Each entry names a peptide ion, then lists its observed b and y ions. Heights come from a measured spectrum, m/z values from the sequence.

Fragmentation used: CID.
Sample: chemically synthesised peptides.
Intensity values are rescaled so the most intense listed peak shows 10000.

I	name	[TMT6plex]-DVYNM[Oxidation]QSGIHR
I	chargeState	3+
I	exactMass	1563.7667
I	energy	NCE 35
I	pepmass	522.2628
m/z (Th)   height     Annotation
175.12     3750       y1
285.16     1250       y5^2
312.18     2500       y2
422.71     2500       y7^2
425.26     1250       y3
444.27     3750       b2
479.73     1250       y8^2
482.28     7500       y4
569.32     10000      y5
607.33     5000       b3
695.83     6250       b10^2
697.37     5000       y6
721.37     7500       b4
868.41     1250       b5

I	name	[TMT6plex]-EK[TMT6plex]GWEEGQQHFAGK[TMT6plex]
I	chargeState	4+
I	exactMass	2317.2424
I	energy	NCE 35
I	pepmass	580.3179
m/z (Th)   height     Annotation
326.21     200        y4^2
359.21     300        b1
376.28     400        y1
387.25     200        b3^2
394.73     1400       y5^2
433.30     3899       y2
480.29     700        b4^2
504.33     9399       y3
544.81     1400       b5^2
551.30     3000       y8^2
556.62     10000      b10^3
609.33     3501       b6^2
615.83     400        y9^2
629.32     2000       b12^3
637.84     600        b7^2
648.33     200        b13^3
651.40     5000       y4
654.02     400        y13^3
680.35     100        y10^2
701.87     2600       b8^2
716.47     600        b2
765.90     6299       b9^2
788.46     600        y5
834.43     1500       b10^2

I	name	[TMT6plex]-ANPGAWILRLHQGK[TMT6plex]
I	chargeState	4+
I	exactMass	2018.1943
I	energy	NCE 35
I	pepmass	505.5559
m/z (Th)   height     Annotation
217.15     200        y2^2
233.48     200        y4^3
281.18     400        y3^2
301.21     200        b1
349.71     600        y4^2
360.90     200        y7^3
376.28     2100       y1
398.59     1100       y8^3
406.25     300        y5^2
415.25     2900       b2
433.30     2300       y2
460.62     6499       y9^3
484.30     2600       y6^2
486.96     4199       b11^3
512.30     100        b3
529.64     2200       b12^3
535.66     500        y12^3
540.85     10000      y7^2
548.65     400        b13^3
561.36     900        y3
569.32     2300       b4
573.67     400        y13^3
597.39     8901       y8^2
604.86     600        b9^2
640.36     5298       b5
661.40     1600       b10^2
690.43     7002       y9^2
698.41     200        y4
725.95     2300       y10^2
729.93     4299       b11^2
754.46     500        y11^2
811.50     100        y5
826.44     1400       b6
939.52     100        b7

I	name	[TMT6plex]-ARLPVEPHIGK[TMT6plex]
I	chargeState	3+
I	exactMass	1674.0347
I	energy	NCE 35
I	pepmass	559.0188
m/z (Th)   height     Annotation
188.64     100        y1^2
229.16     200        b2^2
285.70     100        b3^2
301.21     200        b1
342.22     1600       y4^2
376.28     1200       y1
383.76     1000       b5^2
390.75     6602       y5^2
433.30     9199       y2
448.28     10000      b6^2
455.27     400        y6^2
457.31     500        b2
496.81     1500       b7^2
546.38     7500       y3
565.34     5200       b8^2
570.39     200        b3
609.87     200        y9^2
621.88     4399       b9^2
650.39     800        b10^2
667.45     200        b4
683.44     800        y4
766.51     500        b5
780.49     4199       y5
895.56     6699       b6
992.61     100        b7
1129.67    200        b8

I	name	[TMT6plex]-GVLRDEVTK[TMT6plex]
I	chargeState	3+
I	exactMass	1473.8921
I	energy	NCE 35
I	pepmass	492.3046
m/z (Th)   height     Annotation
188.64     100        y1^2
239.17     100        y2^2
287.19     200        b1
328.23     1801       b4^2
376.28     2100       y1
386.26     7300       b2
450.26     5601       b6^2
477.32     10000      y2
499.34     1801       b3
545.33     400        y7^2
550.32     600        b8^2
576.39     4199       y3
594.86     400        y8^2
705.43     1899       y4
770.47     300        b5
820.46     900        y5

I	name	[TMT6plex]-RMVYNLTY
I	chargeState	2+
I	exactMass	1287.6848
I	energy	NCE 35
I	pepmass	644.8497
m/z (Th)   height     Annotation
182.08     100        y1
283.13     900        y2
386.27     300        b1
447.25     3301       b5^2
503.79     3601       b6^2
517.31     200        b2
554.31     10000      b7^2
616.38     2200       b3
673.32     100        y5
772.39     100        y6
779.44     600        b4
893.49     1400       b5
1006.57    1801       b6
1107.62    300        b7

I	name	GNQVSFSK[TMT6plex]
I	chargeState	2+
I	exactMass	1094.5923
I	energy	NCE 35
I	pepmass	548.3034
m/z (Th)   height     Annotation
172.07     100        b2
300.13     1700       b3
376.28     3999       y1
398.74     200        y5^2
399.20     3501       b4
462.77     1100       y6^2
463.31     7002       y2
486.23     1200       b5
519.79     900        y7^2
610.38     3701       y3
633.30     2400       b6
697.41     10000      y4
720.33     1200       b7
796.48     2000       y5

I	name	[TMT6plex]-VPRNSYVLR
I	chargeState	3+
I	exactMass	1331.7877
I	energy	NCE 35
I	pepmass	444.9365
m/z (Th)   height     Annotation
175.12     3262       y1
275.67     109        y4^2
288.20     1522       y2
291.70     2391       b3^2
319.19     544        y5^2
329.24     2935       b1
348.72     761        b4^2
376.21     435        y6^2
387.27     3369       y3
392.24     1196       b5^2
426.29     5327       b2
473.77     2174       b6^2
502.79     2717       y8^2
523.30     7935       b7^2
550.33     2174       y4
579.85     10000      b8^2
582.39     544        b3
637.37     2174       y5
696.44     109        b4
751.41     978        y6
1045.60    326        b7

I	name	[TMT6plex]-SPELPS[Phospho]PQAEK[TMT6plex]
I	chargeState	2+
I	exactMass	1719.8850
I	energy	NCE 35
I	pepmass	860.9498
m/z (Th)   height     Annotation
317.20     1000       b1
376.28     2100       y1
414.26     200        b2
484.74     400        y6^2
505.32     700        y2
533.26     300        y7^2
543.30     3501       b3
576.36     1000       y3
589.80     200        y8^2
654.33     1000       y9^2
656.38     7998       b4
702.85     900        y10^2
704.41     400        y4
753.43     300        b5
801.47     10000      y5
920.43     400        b6
968.47     3799       y6
1065.52    3601       y7
1145.54    200        b8
1178.60    600        y8
1216.58    300        b9
1307.64    900        y9
1345.62    600        b10
1404.70    700        y10

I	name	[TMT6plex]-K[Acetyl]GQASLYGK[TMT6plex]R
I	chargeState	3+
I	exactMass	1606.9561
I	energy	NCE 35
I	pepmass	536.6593
m/z (Th)   height     Annotation
175.12     1500       y1
200.64     200        b1^2
229.15     200        b2^2
266.69     100        y2^2
293.18     1000       b3^2
295.20     500        y3^2
328.70     800        b4^2
372.22     2000       b5^2
376.73     3601       y4^2
400.28     2900       b1
428.76     300        b6^2
433.28     1200       y5^2
457.30     1400       b2
476.79     700        y6^2
510.29     900        b7^2
512.31     1700       y7^2
532.38     100        y2
538.80     100        b8^2
576.34     600        y8^2
585.36     3101       b3
589.40     3101       y3
604.85     5898       y9^2
656.39     2400       b4
717.43     10000      b9^2
743.42     3401       b5
752.46     900        y4
856.51     2500       b6
865.55     500        y5
952.58     400        y6
1019.57    600        b7
1023.61    300        y7
1076.59    200        b8
1208.69    600        y9

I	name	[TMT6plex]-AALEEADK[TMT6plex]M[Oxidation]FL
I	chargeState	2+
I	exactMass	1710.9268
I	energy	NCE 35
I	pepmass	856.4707
m/z (Th)   height     Annotation
301.21     1000       b1
372.24     2000       b2
485.33     2000       b3
614.37     3000       b4
643.87     3000       b8^2
717.39     3999       b9^2
743.41     2000       b5
783.46     5000       y4
790.92     3000       b10^2
814.45     1000       b6
929.48     10000      b7
969.53     1000       y6
1098.57    1000       y7
1227.61    1000       y8

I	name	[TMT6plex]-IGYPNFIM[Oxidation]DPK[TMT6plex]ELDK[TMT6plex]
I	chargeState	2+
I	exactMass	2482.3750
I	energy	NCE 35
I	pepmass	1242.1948
m/z (Th)   height     Annotation
376.28     700        y1
400.28     300        b2
491.30     100        y2
563.34     1600       b3
604.39     200        y3
733.43     200        y4
774.43     400        b5
921.50     700        b6
940.51     100        b12^2
961.03     500        y12^2
1034.59    1100       b7
1054.56    1500       b14^2
1071.07    500        y14^2
1181.62    200        b8
1187.74    10000      y6
1296.65    3701       b9
1302.77    400        y7
1449.80    200        y8
1921.05    300        y12

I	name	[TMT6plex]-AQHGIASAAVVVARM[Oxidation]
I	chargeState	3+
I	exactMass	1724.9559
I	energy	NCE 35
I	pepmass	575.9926
m/z (Th)   height     Annotation
166.05     222        y1
246.63     222        y4^2
283.67     444        b3^2
312.18     4443       b4^2
322.15     889        y2
345.70     444        y6^2
368.72     3333       b5^2
393.19     2000       y3
404.24     5112       b6^2
429.27     1111       b2
447.75     2222       b7^2
460.26     667        y9^2
483.27     4443       b8^2
492.26     3777       y4
495.77     444        y10^2
518.79     10000      b9^2
552.32     889        y11^2
566.32     4888       b3
568.32     2888       b10^2
591.33     4666       y5
617.86     5332       b11^2
623.35     444        b4
649.36     444        y13^2
667.39     3110       b12^2
690.40     3777       y6
702.91     2444       b13^2
736.43     667        b5
761.43     3555       y7
780.96     8887       b14^2
807.47     222        b6
832.47     889        y8
919.50     1333       y9
990.54     889        y10

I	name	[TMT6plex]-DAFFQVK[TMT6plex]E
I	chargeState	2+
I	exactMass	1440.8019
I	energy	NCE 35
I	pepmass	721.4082
m/z (Th)   height     Annotation
345.20     3401       b1
416.23     2200       b2
505.32     3601       y2
563.30     3301       b3
604.39     2900       y3
647.88     10000      b7^2
710.37     1801       b4
732.45     1600       y4
838.43     3000       b5
879.51     3999       y5
937.50     2200       b6
1026.58    3101       y6
1097.62    3601       y7